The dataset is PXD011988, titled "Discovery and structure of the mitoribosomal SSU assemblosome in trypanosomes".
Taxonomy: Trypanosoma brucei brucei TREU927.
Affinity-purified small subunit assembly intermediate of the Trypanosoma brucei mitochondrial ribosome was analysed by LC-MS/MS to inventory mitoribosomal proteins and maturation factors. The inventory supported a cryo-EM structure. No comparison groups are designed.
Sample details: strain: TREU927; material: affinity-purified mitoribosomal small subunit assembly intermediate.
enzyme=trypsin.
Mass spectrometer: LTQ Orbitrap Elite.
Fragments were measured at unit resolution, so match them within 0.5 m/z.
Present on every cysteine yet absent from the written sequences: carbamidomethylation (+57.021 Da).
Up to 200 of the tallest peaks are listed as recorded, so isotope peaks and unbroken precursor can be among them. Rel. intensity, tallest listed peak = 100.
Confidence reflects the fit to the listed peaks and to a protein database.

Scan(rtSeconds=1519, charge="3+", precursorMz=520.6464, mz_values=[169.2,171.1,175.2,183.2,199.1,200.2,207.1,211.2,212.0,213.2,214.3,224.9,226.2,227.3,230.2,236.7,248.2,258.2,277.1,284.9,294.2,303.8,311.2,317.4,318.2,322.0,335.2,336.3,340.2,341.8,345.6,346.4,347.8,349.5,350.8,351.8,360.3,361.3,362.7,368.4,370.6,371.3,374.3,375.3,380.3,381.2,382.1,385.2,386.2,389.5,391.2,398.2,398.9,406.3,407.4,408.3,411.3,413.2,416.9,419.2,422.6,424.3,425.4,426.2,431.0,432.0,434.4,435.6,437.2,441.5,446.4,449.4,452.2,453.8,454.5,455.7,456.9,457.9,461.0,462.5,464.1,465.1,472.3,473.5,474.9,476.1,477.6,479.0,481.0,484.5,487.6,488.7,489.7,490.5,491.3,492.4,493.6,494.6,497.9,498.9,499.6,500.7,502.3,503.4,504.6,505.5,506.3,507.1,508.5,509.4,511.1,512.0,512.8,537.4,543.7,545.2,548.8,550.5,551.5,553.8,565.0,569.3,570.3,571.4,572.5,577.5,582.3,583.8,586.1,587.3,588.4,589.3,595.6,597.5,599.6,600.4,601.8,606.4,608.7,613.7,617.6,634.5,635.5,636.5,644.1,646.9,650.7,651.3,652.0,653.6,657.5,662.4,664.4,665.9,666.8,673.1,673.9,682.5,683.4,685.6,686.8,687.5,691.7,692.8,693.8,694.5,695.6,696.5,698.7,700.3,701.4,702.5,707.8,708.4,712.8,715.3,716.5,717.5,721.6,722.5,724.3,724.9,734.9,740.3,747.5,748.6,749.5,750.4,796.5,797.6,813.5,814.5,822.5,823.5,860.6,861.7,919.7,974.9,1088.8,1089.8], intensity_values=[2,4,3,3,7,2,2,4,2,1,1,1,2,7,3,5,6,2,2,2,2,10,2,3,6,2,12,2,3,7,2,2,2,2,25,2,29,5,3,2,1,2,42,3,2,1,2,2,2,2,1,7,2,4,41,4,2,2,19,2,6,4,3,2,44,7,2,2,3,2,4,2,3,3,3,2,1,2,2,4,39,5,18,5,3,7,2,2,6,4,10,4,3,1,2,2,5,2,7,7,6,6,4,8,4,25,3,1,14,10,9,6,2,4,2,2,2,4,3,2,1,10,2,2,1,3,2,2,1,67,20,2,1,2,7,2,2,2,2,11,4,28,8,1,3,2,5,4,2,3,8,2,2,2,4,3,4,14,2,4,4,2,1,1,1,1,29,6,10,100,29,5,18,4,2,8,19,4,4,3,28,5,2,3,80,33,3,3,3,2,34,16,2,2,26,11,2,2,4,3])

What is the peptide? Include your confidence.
{"LGPRPLIILDHSTK": "secure, 99%"}

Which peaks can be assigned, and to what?
700.3 → y(6)
747.5 → b(7)
587.3 → y(5)
431.0 → b(8)(2+)
374.3 → b(7)(2+)
407.4 → y(7)(2+)
464.1 → y(8)(2+) or y(12)(3+)
813.5 → y(7)
748.6 → b(7) 13C
701.4 → y(6) 13C
695.6 → y(12)(2+)
724.3 → y(13)(2+)
634.5 → b(6)
860.6 → b(8)
350.8 → y(6)(2+)
588.4 → y(5) 13C
707.8 → b(13)(2+)
472.3 → y(4)
814.5 → y(7) 13C
682.5 → y(6)-H2O
335.2 → y(3)
861.7 → b(8) 13C
613.7 → b(11)(2+)
698.7 → b(13)-H2O(2+)
487.6 → b(9)(2+)
569.3 → y(5)-H2O or y(10)(2+)
635.5 → b(6) 13C
248.2 → y(2)
473.5 → y(4) 13C
406.3 → b(4)-H2O
1088.8 → b(10)
424.3 → b(4)
171.1 → b(2)
1089.8 → b(10) 13C
230.2 → y(2)-H2O
683.4 → y(6)-H2O 13C

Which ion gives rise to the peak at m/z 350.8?
The m/z 350.8 peak is y(6)(2+), meaning the last 6 residues (LDHSTK), charge 2+.

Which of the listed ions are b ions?
b2, b4, b6, b7, b8, b9, b10, b11 and b13.

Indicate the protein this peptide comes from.
AB hydrolase-1 domain-containing protein (Tb07.15M23.630, Q57Y49), residues 71 to 84.

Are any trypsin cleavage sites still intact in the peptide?
Missed sites: 0.